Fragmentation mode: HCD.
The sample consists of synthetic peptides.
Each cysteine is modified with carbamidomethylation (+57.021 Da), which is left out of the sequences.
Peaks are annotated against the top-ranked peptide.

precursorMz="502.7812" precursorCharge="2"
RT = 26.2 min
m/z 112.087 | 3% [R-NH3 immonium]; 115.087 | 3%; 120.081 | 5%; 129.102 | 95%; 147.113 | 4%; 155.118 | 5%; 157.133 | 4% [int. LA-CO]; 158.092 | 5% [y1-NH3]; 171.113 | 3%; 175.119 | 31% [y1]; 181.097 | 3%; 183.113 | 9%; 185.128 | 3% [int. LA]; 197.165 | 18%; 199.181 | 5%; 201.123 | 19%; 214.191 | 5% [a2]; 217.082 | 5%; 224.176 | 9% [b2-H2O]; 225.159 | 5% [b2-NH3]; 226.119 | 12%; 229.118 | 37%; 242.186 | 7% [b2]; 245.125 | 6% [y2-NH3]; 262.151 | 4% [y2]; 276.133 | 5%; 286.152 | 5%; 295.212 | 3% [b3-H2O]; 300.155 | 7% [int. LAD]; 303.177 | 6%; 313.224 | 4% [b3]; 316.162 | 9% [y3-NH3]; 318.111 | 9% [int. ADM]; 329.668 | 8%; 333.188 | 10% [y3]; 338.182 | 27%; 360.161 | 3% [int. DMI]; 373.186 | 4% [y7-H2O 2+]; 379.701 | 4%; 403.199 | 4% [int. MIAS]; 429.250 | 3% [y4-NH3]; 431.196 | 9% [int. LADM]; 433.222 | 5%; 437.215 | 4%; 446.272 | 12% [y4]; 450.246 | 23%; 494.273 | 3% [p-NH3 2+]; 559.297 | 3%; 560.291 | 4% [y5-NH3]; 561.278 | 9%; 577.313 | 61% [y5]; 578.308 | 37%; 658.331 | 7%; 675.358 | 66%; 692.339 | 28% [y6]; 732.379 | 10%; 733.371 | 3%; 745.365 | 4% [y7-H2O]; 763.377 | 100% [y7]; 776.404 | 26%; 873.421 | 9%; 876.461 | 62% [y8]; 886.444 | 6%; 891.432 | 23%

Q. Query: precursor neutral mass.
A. The calculation (m/z − 1.00728) × 2 returns 1003.548 Da.

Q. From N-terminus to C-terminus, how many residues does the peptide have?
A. The peptide is 9 residues long.

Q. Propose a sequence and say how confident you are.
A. KLADMIASR [near certain, 99%]

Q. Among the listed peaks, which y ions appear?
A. y1, y2, y3, y4, y5, y6, y7 and y8.